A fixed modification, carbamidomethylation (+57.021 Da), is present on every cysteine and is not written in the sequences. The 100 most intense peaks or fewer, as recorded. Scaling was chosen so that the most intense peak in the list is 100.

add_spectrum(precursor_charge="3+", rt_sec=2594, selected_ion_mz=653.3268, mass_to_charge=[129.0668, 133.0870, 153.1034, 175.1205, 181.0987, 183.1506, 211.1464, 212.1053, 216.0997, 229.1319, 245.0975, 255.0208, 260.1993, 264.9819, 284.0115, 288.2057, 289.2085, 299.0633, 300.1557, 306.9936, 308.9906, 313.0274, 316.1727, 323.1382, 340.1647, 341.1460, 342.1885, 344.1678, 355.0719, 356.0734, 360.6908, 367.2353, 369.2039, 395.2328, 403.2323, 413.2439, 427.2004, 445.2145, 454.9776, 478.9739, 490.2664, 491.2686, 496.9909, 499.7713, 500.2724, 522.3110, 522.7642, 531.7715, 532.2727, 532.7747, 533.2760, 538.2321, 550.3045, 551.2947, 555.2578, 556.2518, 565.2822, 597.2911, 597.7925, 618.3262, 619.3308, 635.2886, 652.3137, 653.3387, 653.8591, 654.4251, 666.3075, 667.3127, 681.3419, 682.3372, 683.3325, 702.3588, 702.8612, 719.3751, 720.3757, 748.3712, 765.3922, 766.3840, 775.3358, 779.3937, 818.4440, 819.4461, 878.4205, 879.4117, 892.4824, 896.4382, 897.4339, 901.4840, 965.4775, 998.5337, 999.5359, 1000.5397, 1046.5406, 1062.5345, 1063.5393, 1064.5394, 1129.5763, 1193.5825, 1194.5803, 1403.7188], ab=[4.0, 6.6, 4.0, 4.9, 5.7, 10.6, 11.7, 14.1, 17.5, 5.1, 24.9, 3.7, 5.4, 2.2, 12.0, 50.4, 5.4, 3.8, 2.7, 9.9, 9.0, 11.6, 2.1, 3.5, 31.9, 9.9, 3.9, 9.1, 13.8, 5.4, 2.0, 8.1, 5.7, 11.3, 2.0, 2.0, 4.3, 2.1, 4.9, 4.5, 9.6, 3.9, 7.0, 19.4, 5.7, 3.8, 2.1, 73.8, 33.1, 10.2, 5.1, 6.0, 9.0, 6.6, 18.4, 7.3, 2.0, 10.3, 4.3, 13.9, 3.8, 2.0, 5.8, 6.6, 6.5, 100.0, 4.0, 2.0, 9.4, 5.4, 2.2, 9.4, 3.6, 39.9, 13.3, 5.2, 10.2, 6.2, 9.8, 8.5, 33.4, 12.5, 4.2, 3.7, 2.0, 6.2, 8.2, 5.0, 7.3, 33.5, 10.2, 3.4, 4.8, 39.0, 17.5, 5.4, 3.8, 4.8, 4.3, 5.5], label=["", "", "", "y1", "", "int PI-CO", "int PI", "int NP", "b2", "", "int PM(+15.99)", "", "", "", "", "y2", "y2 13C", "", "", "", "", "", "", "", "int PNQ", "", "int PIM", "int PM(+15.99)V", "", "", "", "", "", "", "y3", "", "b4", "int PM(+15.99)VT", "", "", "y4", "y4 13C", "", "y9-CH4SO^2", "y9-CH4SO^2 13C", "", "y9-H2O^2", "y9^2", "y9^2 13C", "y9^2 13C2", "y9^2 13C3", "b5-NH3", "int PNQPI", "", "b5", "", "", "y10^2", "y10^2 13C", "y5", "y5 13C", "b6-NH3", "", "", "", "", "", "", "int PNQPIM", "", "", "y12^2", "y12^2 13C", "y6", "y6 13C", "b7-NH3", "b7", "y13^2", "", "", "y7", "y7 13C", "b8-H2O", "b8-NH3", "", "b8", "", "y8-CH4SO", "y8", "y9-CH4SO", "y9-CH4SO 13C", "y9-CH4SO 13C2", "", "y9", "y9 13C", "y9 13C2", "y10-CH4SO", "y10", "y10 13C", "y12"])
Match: TNPNQPIMPM(+15.99)VTQSDLR (99%)
Modifications: oxidation on M10; Monoisotopic mass: 1956.9397 Da; Mass error: +9.6 ppm; Share of listed intensity explained: 67%; Cleavages seen: 13 of 16; Source protein: NHS-like protein 2 (NHSL2, Q5HYW2); Location: 813-829; Taxon: Homo sapiens

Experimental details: Origin (species): Homo sapiens. Digestion protease: trypsin. Fragmentation = HCD.